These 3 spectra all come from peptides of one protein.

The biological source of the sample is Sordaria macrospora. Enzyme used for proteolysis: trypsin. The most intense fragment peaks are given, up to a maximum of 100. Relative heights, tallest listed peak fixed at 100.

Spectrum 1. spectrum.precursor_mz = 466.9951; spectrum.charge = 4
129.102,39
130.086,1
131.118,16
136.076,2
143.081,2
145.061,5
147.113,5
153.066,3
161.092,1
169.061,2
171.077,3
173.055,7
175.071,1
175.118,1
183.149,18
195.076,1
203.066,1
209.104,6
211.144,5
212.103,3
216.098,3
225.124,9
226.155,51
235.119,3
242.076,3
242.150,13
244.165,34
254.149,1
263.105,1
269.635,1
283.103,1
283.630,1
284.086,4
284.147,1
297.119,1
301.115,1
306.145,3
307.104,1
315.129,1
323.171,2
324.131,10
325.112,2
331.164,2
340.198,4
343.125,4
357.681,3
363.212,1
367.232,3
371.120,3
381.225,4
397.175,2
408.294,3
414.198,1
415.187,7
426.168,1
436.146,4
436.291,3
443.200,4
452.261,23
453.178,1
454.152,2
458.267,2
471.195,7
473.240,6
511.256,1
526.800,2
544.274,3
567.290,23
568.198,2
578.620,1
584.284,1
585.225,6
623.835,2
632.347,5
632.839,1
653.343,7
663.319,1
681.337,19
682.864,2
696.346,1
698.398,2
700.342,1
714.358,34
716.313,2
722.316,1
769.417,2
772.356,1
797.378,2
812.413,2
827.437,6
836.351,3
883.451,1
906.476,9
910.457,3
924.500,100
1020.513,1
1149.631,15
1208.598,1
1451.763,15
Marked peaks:
- 147.113: y1 +K
- 244.165: y2 +P
- 381.225: y3 +H
- 452.261: y4 +A
- 567.290: y5 +D
- 284.147: y5(2+)
- 714.358: y6 +F
- 357.681: y6(2+)
- 827.437: y7 +I
- 924.500: y8 +P
- 526.800: y9(2+) +K
- 1149.631: y10 +P
- 632.347: y11(2+) +N
- 682.864: y12(2+) +T
- 1451.763: y13 +S
- 812.413: y15(2+) +GD
- 242.150: b2 +IQ
- 414.198: b4 +GD
- 716.313: b7 +STN
- 129.102: y1-H2O
- 130.086: y1-NH3
- 226.155: y2-H2O
- 363.212: y3-H2O
- 696.346: y6-H2O
- 906.476: y8-H2O
- 623.835: y11-NH3(2+)
- 225.124: b2-NH3
- 397.175: b4-NH3
- 1020.513: b10-H2O
- 511.256: b10-NH3(2+)
- 145.061: internal GD-CO
- 173.055: internal GD
- 175.071: internal DS-CO
- 183.149: internal PI-CO
- 203.066: internal DS
- 209.104: internal AH
- 211.144: internal PI
- 212.103: internal NP
- 216.098: internal TN
- 235.119: internal HP
- 301.115: internal QGD
- 324.131: internal DAH
- 340.198: internal NPK
- 436.291: internal PKPI
- 471.195: internal FDAH
- 473.240: internal PIFD
- 544.274: internal PIFDA
- 681.337: internal PIFDAH
Top candidate: IQGDSTNPKPIFDAHPK, high

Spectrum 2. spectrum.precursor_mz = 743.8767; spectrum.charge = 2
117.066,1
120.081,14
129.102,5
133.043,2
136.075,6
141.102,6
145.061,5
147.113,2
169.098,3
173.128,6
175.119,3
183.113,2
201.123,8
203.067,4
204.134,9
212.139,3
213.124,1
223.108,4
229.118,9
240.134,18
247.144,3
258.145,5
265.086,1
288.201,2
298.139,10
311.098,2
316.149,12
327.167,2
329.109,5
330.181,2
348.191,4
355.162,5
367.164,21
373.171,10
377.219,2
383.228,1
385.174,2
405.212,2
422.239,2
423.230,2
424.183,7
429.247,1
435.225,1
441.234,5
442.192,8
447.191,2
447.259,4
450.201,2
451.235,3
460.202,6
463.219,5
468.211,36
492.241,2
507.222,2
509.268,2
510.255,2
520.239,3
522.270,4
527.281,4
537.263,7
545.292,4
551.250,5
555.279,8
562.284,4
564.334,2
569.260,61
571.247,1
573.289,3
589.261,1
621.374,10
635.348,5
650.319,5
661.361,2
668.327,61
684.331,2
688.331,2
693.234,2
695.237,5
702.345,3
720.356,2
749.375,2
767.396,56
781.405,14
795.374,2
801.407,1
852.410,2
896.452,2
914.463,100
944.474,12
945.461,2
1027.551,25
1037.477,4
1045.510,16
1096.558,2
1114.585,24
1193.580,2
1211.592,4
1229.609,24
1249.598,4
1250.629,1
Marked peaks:
- 147.113: y1 +K
- 204.134: y2 +G
- 367.164: y3 +M(diox)
- 468.211: y4 +T
- 569.260: y5 +T
- 668.327: y6 +V
- 767.396: y7 +V
- 914.463: y8 +F
- 1027.551: y9 +L
- 1114.585: y10 +S
- 1229.609: y11 +D
- 145.061: b2 +GS
- 258.145: b3 +I
- 373.171: b4 +D
- 460.202: b5 +S
- 573.289: b6 +L
- 720.356: b7 +F
- 129.102: y1-H2O
- 450.201: y4-H2O
- 551.250: y5-H2O
- 650.319: y6-H2O
- 896.452: y8-H2O
- 1096.558: y10-H2O
- 1211.592: y11-H2O
- 240.134: b3-H2O
- 355.162: b4-H2O
- 442.192: b5-H2O
- 555.279: b6-H2O
- 702.345: b7-H2O
- 801.407: b8-H2O
- 117.066: a2
- 545.292: a6
- 173.128: internal SI-CO
- 183.113: internal SI-H2O
- 201.123: internal SI
- 203.067: internal DS
- 229.118: internal ID
- 247.144: internal FV
- 265.086: internal TM(diox)
- 298.139: internal SID-H2O
- 316.149: internal SID
- 330.181: internal SLF-H2O
- 348.191: internal SLF
- 447.259: internal SLFV
- 463.219: internal DSLF
- 120.081: imm(F)
Top candidate: GSIDSLFVVTTM(diox)GK, fairly high

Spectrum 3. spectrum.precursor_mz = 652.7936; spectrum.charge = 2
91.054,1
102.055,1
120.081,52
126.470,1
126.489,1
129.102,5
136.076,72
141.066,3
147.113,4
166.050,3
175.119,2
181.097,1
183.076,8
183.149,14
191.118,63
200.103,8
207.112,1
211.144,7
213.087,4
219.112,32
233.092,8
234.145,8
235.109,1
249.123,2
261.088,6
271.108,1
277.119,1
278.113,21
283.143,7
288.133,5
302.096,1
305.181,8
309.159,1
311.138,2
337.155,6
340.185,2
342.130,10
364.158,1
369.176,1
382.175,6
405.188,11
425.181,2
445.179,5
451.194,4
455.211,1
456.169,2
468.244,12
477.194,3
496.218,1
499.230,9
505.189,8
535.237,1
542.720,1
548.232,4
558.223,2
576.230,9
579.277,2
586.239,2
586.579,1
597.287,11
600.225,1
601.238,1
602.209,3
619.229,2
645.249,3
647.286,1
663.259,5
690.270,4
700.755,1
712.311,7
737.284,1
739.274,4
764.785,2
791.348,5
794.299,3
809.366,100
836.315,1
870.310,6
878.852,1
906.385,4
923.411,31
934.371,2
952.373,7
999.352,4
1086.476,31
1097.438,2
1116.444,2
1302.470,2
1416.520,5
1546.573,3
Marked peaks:
- 147.113: y1 +K
- 234.145: y2 +S
- 305.181: y3 +A
- 468.244: y4 +Y
- 597.287: y5 +E
- 712.311: y6 +D
- 809.366: y7 +P
- 405.188: y7(2+)
- 923.411: y8 +N
- 1086.476: y9 +Y
- 219.112: b2 +AF
- 382.175: b3 +Y
- 496.218: b4 +N
- 129.102: y1-H2O
- 579.277: y5-H2O
- 791.348: y7-H2O
- 906.385: y8-NH3
- 191.118: a2
- 207.112: internal YA-CO
- 213.087: internal PD
- 235.109: internal YA
- 278.113: internal YN
- 283.143: internal FY-CO
- 311.138: internal FY
- 342.130: internal PDE
- 425.181: internal FYN
- 456.169: internal NPDE
- 505.189: internal PDEY
- 576.230: internal PDEYA
- 663.259: internal PDEYAS
- 102.055: imm(E)
- 120.081: imm(F)
- 136.076: imm(Y)
Top candidate: AFYNPDEYASK, high

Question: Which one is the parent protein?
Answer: NmrA-like domain-containing protein (SMACR_05656, A0A8S8ZG92).

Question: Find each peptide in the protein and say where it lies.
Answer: IQGDSTNPKPIFDAHPK (62-78), GSIDSLFVVTTMGK (79-92), AFYNPDEYASK (211-221).

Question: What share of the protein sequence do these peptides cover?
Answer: 42 of 304 residues, which is 14%.